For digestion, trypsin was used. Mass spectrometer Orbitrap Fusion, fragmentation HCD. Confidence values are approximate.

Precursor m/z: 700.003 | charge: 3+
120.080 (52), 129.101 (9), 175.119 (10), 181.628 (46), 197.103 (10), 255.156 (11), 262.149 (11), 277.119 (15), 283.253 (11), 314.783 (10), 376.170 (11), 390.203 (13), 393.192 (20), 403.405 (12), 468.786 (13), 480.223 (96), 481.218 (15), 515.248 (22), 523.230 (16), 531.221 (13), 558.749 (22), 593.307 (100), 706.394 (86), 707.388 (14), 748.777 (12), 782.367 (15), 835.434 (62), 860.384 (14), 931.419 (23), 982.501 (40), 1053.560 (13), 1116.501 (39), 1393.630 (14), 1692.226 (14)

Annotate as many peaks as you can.
175.12 → y1 +R
262.15 → y2 +S
393.19 → y3 +M
197.10 → y3++
480.22 → y4 +S
593.31 → y5 +I
706.39 → y6 +L
835.43 → y7 +E
982.50 → y8 +F
515.25 → b4
931.42 → b8
523.23 → b9++ +N
1116.50 → b10 +A
558.75 → b10++
376.17 → y3-NH3
782.37 → b7-H2O
277.12 → internal FE
390.20 → internal FEL
531.22 → internal PTSMN
120.08 → imm F

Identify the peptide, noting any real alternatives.
KEEQPTSMNAFELISMSR
Confidence: confident
Competing matches: none found

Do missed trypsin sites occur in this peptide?
1; cleavage was missed after K1.